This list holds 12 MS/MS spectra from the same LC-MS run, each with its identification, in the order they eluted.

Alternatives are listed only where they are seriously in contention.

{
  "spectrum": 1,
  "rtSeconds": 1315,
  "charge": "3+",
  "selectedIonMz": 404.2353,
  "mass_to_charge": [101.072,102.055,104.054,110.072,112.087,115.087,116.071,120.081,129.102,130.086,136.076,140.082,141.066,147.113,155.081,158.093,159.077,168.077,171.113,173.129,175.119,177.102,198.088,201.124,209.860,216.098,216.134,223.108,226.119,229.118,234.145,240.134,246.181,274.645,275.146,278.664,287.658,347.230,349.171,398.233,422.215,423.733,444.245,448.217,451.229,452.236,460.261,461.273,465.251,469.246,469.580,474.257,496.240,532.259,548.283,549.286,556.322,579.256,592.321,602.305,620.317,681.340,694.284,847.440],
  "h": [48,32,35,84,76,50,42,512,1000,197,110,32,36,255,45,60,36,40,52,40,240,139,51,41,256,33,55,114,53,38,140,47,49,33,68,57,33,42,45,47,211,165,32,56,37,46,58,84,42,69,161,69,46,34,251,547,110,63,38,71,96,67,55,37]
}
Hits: {"QGPRPTLNTVK": 0.90}
Mods: none
Theoretical neutral mass: 1209.6830 Da
Error: +0.9 ppm
Peaks accounted for: 129.102 = y1-H2O, 147.113 = y1, 422.215 = b4-NH3, 130.086 = y1-NH3, 423.733 = b8-H2O++, 620.317 = b6-NH3, 461.273 = y4, 112.087 = Imm-R-NH3, 474.257 = b9-H2O++, 158.093 = a2, 246.181 = y2, 101.072 = a1, 398.233 = prec-H2O+++, 347.230 = y3, 168.077 = b2-H2O, 847.440 = b8-NH3, 444.245 = y4-NH3

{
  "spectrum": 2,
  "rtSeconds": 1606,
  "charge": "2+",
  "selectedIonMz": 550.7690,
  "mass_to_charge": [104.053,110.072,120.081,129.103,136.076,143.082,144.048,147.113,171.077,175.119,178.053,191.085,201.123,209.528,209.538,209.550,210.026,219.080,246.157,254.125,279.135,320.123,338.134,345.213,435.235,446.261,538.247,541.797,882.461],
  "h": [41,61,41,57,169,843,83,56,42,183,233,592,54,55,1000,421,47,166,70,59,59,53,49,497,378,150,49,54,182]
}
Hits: {"SMSSYVTPTK": 0.90}
Mods: none
Theoretical neutral mass: 1099.5220 Da
Error: +1.3 ppm
Peaks accounted for: 191.085 = a2, 345.213 = y3, 882.461 = y8, 136.076 = Imm-Y, 219.080 = b2, 446.261 = y4, 129.103 = y1-H2O, 147.113 = y1, 320.123 = int(SSY-H2O), 338.134 = int(SSY), 104.053 = Imm-M

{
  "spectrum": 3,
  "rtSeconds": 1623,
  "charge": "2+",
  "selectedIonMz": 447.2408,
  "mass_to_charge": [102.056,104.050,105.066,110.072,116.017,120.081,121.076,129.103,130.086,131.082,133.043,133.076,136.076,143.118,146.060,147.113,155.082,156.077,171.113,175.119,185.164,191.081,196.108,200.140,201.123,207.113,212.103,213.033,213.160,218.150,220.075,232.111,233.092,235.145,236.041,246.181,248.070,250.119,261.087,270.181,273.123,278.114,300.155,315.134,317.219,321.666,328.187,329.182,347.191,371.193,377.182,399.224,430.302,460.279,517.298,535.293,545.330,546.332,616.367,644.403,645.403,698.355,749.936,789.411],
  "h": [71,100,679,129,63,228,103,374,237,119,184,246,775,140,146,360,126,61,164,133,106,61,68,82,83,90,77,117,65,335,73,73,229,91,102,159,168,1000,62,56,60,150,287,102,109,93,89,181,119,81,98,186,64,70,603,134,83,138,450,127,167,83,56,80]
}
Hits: {"NYVGLEAK": 0.99}
Mods: none
Theoretical neutral mass: 892.4654 Da
Error: +1.8 ppm
Peaks accounted for: 250.119 = a2, 136.076 = Imm-Y, 517.298 = y5, 616.367 = y6, 129.103 = y1-H2O, 147.113 = y1, 218.150 = y2, 300.155 = int(GLE), 130.086 = y1-NH3, 399.224 = int(VGLE), 329.182 = y3-H2O, 171.113 = int(GL), 278.114 = b2, 143.118 = int(GL-CO), 347.191 = y3, 377.182 = b3, 201.123 = y2-NH3, 200.140 = y2-H2O, 371.193 = int(GLEA), 102.056 = Imm-E, 460.279 = y4, 261.087 = b2-NH3, 270.181 = int(VGL)

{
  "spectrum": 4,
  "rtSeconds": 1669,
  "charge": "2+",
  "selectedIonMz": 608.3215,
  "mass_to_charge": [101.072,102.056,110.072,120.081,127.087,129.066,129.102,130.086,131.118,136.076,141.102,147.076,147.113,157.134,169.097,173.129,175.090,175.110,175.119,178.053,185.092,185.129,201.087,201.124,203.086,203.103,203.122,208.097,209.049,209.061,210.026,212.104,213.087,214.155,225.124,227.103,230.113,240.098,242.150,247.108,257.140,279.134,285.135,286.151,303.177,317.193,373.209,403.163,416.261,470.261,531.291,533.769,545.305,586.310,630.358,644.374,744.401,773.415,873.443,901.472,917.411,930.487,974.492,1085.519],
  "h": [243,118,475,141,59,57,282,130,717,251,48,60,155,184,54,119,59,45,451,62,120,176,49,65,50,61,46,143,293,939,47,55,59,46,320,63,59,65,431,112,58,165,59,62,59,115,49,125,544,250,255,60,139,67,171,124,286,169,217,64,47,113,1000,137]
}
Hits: {"LQTENVDLQR": 0.99}
Mods: none
Theoretical neutral mass: 1214.6255 Da
Error: +2.4 ppm
Peaks accounted for: 974.492 = y8, 416.261 = y3, 175.119 = y1, 242.150 = b2, 225.124 = b2-NH3, 744.401 = y6, 531.291 = y4, 101.072 = Imm-Q, 873.443 = y7, 630.358 = y5, 1085.519 = y9-NH3, 102.056 = Imm-E, 286.151 = y2-NH3, 303.177 = y2, 214.155 = a2

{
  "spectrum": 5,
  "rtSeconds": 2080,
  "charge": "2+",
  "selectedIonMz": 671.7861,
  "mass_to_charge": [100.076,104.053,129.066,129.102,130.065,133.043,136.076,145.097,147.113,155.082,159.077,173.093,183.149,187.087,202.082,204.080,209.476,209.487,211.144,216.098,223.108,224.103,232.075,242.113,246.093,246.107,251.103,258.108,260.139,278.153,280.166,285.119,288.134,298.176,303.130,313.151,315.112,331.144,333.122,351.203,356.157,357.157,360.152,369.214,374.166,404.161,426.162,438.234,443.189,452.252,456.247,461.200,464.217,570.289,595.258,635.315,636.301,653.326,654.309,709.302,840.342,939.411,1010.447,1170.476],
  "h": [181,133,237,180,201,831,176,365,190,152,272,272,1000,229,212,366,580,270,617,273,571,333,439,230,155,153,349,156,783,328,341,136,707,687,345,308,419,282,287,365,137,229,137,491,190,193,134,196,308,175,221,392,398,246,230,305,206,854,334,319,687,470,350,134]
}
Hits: {"ATC(cam)AVMNMGEMK": 0.99}
Mods: carbamidomethylation on C3
Theoretical neutral mass: 1341.5549 Da
Error: +2.0 ppm
Peaks accounted for: 133.043 = Imm-C(cam), 840.342 = y7, 939.411 = y8, 315.112 = b3-H2O, 464.217 = y4, 461.200 = y8-H2O++, 145.097 = a2, 1010.447 = y9, 278.153 = y2, 709.302 = y6, 333.122 = b3, 331.144 = int(C(cam)AV), 173.093 = b2, 595.258 = y5, 404.161 = b4, 147.113 = y1, 129.102 = y1-H2O, 155.082 = b2-H2O, 1170.476 = y10, 104.053 = Imm-M

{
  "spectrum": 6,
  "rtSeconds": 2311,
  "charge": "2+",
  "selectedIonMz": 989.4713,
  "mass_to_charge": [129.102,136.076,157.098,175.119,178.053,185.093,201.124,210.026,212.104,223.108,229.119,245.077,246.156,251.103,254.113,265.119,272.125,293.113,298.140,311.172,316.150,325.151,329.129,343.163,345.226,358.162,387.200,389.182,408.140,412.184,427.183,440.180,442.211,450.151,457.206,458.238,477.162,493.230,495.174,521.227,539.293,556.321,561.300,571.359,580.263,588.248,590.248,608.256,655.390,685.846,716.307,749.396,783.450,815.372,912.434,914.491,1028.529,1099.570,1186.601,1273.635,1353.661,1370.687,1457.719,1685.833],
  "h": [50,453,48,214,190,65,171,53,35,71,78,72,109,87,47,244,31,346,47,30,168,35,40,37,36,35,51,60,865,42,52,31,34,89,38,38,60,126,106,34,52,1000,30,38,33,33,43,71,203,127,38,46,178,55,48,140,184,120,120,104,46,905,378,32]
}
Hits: {"YEDISPSSANMQVPNVAR": 0.99}
Mods: none
Theoretical neutral mass: 1976.9262 Da
Error: +0.9 ppm
Peaks accounted for: 556.321 = y5, 1370.687 = y13, 408.140 = b3, 136.076 = Imm-Y, 1457.719 = y14, 293.113 = b2, 265.119 = a2, 175.119 = y1, 655.390 = y6, 1028.529 = y9, 783.450 = y7, 201.124 = int(IS), 316.150 = int(DIS), 914.491 = y8, 685.846 = y13++, 493.230 = a4, 1186.601 = y11, 1099.570 = y10, 246.156 = y2, 1273.635 = y12, 229.119 = int(DI), 245.077 = int(ED), 608.256 = b5, 185.093 = int(SP), 539.293 = y5-NH3, 157.098 = int(SP-CO), 298.140 = int(DIS-H2O), 254.113 = int(SPS-H2O), 1353.661 = y13-NH3, 590.248 = b5-H2O, 457.206 = int(PSSAN), 343.163 = int(PSSA), 345.226 = y3, 212.104 = int(PN), 358.162 = int(EDI), 521.227 = b4, 580.263 = a5, 588.248 = int(PSSANM), 1685.833 = y16, 272.125 = int(SPS), 311.172 = int(VPN)

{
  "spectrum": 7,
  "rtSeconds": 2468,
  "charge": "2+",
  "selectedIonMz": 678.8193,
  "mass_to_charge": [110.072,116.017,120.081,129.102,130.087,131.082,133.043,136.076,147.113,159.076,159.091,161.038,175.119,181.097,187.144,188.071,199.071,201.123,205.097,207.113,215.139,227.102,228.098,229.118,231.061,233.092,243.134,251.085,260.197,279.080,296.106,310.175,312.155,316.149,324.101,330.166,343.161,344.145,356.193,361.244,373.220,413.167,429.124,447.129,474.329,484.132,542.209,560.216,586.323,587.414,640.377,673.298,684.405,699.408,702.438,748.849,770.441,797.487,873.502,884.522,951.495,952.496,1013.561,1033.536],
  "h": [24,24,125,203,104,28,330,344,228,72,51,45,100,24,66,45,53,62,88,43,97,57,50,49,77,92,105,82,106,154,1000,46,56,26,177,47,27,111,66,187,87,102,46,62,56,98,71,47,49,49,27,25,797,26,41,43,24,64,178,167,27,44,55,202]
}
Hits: {"C(cam)YC(cam)GNDLLTLK": 0.99}
Mods: carbamidomethylation on C1 and carbamidomethylation on C3
Theoretical neutral mass: 1355.6214 Da
Error: +2.0 ppm
Peaks accounted for: 296.106 = a2, 136.076 = Imm-Y, 133.043 = a1, 147.113 = y1, 129.102 = y1-H2O, 1033.536 = y9, 361.244 = y3, 873.502 = y8, 324.101 = b2, 260.197 = y2, 130.087 = y1-NH3, 484.132 = b3, 215.139 = int(LT), 187.144 = int(LT-CO), 201.123 = int(DL-CO), 447.129 = int(C(cam)GND), 474.329 = y4, 587.414 = y5, 229.118 = int(DL), 702.438 = y6, 343.161 = int(NDL)
Another precursor seems to contribute: DDLESIPLTPTR (2+, m/z 678.86): 175.119 = y1, 231.061 = b2, 344.145 = b3, 373.220 = y3, 560.216 = b5, 684.405 = y6, 797.487 = y7, 884.522 = y8, 1013.561 = y9

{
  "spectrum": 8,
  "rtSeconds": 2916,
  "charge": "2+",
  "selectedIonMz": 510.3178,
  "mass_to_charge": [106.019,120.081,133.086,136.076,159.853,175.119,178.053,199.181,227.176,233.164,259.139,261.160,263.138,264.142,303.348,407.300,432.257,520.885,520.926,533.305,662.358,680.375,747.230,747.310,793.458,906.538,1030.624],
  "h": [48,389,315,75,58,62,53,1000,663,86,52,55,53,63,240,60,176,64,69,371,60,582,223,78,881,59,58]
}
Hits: {"LLLFTGVTR": 0.99}
Mods: none
Theoretical neutral mass: 1018.6175 Da
Error: +3.5 ppm
Peaks accounted for: 199.181 = a2, 793.458 = y7, 227.176 = b2, 680.375 = y6, 120.081 = Imm-F, 533.305 = y5, 432.257 = y4, 233.164 = int(LF-CO), 175.119 = y1, 662.358 = y6-H2O, 906.538 = y8, 261.160 = int(LF), 259.139 = y2-NH3

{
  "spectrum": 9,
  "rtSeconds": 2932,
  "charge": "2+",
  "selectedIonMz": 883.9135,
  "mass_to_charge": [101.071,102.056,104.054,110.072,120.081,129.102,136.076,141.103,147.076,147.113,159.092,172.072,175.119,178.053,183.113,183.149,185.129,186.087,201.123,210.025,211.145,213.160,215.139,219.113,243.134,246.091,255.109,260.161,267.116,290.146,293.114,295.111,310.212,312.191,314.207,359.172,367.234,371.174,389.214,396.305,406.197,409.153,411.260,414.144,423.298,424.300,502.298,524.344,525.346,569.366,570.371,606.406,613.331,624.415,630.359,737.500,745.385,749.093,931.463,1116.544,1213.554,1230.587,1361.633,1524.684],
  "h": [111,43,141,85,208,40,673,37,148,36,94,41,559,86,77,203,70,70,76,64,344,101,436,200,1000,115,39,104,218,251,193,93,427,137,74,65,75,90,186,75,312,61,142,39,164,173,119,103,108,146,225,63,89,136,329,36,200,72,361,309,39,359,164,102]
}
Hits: {"IEYMNGQWDQLVDR": 0.99}
Mods: none
Theoretical neutral mass: 1765.8094 Da
Error: +1.7 ppm
Peaks accounted for: 243.134 = b2, 136.076 = Imm-Y, 175.119 = y1, 215.139 = a2, 931.463 = y7, 1230.587 = y10, 630.359 = y5, 406.197 = b3, 1116.544 = y9, 290.146 = y2, 267.116 = int(YM-CO), 745.385 = y6, 293.114 = int(EY), 389.214 = y3, 1361.633 = y11, 104.054 = Imm-M, 502.298 = y4, 246.091 = int(MN), 101.071 = Imm-Q, 1524.684 = y12, 213.160 = int(LV), 159.092 = Imm-W, 295.111 = int(YM), 613.331 = y5-NH3, 186.087 = int(GQ), 409.153 = int(YMN), 102.056 = Imm-E, 172.072 = int(NG), 1213.554 = y10-NH3

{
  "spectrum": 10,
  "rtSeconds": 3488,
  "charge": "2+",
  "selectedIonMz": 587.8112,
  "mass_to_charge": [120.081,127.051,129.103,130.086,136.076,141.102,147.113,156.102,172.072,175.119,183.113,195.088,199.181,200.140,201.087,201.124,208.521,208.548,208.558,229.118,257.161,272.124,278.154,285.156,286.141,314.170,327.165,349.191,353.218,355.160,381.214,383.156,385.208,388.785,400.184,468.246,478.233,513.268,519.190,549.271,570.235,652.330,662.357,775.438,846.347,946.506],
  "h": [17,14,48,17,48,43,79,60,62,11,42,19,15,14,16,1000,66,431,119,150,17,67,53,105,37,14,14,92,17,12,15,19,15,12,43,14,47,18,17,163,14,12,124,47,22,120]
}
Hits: {"DIGNLIAEAMK": 0.99}
Mods: none
Theoretical neutral mass: 1173.6064 Da
Error: +1.3 ppm
Peaks accounted for: 201.124 = a2, 549.271 = y5, 229.118 = b2, 662.357 = y6, 946.506 = y9, 285.156 = int(IGN), 349.191 = y3, 147.113 = y1, 272.124 = int(AEA), 172.072 = int(GN), 278.154 = y2, 129.103 = y1-H2O, 775.438 = y7, 478.233 = y4, 400.184 = b4, 286.141 = b3, 383.156 = b4-NH3, 513.268 = b5, 130.086 = y1-NH3, 201.087 = int(AE), 385.208 = int(IAEA), 314.170 = int(IAE)

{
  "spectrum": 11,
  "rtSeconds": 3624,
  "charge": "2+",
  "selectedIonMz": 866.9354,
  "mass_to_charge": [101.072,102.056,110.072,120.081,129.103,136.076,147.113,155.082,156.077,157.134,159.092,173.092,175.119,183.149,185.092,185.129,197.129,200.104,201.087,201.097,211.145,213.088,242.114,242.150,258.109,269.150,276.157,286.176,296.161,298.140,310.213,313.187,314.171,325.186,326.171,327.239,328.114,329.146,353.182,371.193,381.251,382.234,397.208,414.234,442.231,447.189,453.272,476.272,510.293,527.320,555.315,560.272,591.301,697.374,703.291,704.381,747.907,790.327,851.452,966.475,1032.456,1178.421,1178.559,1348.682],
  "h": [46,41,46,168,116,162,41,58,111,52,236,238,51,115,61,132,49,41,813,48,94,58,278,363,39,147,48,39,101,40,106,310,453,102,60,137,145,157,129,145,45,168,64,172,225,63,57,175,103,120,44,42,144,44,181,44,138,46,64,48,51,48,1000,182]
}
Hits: {"AELAGLPDDFLDSLEK": 0.99}
Mods: none
Theoretical neutral mass: 1731.8567 Da
Error: -0.3 ppm
Peaks accounted for: 1178.559 = y10, 201.087 = b2, 314.171 = b3, 242.150 = int(LAG), 173.092 = a2, 442.231 = b5, 703.291 = int(PDDFLD), 476.272 = y4, 414.234 = a5, 120.081 = Imm-F, 328.114 = int(PDD), 371.193 = int(ELAG), 591.301 = y5, 185.129 = int(LA), 527.320 = a6, 129.103 = y1-H2O, 183.149 = int(LP-CO), 296.161 = b3-H2O, 211.145 = int(LP), 851.452 = y7, 185.092 = int(PD-CO), 326.171 = int(LPD), 213.088 = int(PD), 157.134 = int(LA-CO), 966.475 = y8, 276.157 = y2, 704.381 = y6, 555.315 = b6, 102.056 = Imm-E, 147.113 = y1, 286.176 = a3

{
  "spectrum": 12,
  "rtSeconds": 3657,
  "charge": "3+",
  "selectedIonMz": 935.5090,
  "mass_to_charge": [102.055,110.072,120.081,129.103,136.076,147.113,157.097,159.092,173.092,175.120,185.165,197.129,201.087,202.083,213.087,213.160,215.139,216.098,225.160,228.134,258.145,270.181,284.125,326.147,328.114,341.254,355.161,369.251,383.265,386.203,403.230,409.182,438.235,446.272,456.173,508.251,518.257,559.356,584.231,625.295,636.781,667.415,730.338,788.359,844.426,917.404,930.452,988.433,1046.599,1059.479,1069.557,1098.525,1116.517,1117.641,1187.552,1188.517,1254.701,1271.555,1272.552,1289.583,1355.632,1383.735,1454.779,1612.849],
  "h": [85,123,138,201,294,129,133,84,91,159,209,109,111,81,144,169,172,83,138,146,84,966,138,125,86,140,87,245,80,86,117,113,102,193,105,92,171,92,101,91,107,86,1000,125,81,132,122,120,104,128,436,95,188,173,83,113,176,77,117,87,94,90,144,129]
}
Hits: {"GVLVLNAPGGNTVSAAEHAC(cam)TLLLGLTR": 0.90}
Mods: carbamidomethylation on C20
Theoretical neutral mass: 2803.5014 Da
Error: +1.3 ppm
Peaks accounted for: 270.181 = b3, 1069.557 = y21++, 369.251 = b4, 129.103 = a2, 446.272 = y4, 1254.701 = y11, 1117.641 = y10, 175.120 = y1, 1454.779 = y13, 341.254 = a4, 157.097 = b2, 1612.849 = y15, 326.147 = int(PGGN), 110.072 = Imm-H, 409.182 = int(AAEH), 1046.599 = y9, 559.356 = y5, 1383.735 = y12, 667.415 = b7, 102.055 = Imm-E, 258.145 = int(VSA)
Another precursor seems to contribute: ASHDTLYEAAETLLTAGESIPDDQQK (3+, m/z 935.12): 147.113 = y1, 403.230 = y3, 518.257 = y4, 625.295 = b6, 730.338 = y6, 788.359 = b7, 917.404 = b8, 930.452 = y8, 988.433 = b9, 1059.479 = b10, 1116.517 = y10, 1187.552 = y11, 1188.517 = b11

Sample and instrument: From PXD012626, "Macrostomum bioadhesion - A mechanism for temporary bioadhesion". The sample was sourced from Macrostomum lignano. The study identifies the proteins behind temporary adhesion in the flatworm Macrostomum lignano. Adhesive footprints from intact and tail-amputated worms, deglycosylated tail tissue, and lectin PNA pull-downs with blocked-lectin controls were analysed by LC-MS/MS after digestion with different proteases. Experimental condition: strain: DV1; material: tail tissue; extract: deglycosylated. The proteins underwent trypsin digestion. Instrument and fragmentation method: Q Exactive, HCD.